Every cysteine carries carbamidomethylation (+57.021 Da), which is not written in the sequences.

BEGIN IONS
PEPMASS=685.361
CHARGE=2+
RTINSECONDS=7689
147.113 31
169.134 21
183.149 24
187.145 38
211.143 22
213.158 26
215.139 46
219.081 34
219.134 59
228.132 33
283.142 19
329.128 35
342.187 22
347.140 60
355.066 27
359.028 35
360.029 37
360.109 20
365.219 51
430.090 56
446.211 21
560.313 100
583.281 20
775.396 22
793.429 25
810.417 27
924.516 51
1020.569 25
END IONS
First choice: MSQVPAPVPLMSL (0.99)
Mods: none; Calculated monoisotopic mass: 1368.7145 Da; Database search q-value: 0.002; Order not fixed by the main ion series: M1-S2, P5-V8, P9-L10, S12-L13
Peak annotations: 183.149 (int(PL-CO)), 211.143 (int(PL)), 219.081 (b2), 219.134 (y2), 329.128 (b3-H2O), 342.187 (int(PLM)), 347.140 (b3), 365.219 (int(VPAP)), 446.211 (b4), 560.313 (y5), 810.417 (b8), 924.516 (y9), 1020.569 (b10)

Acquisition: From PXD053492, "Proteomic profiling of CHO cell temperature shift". The sample originates from Cricetulus griseus. Sample conditions: strain: CHO-K1 (monoclonal antibody producing); material: cells; medium: SFM-II; treatment: temperature shift to 31 °C. Peptides were generated by digestion with trypsin. Instrument used: Orbitrap Eclipse. Fragmentation used: HCD.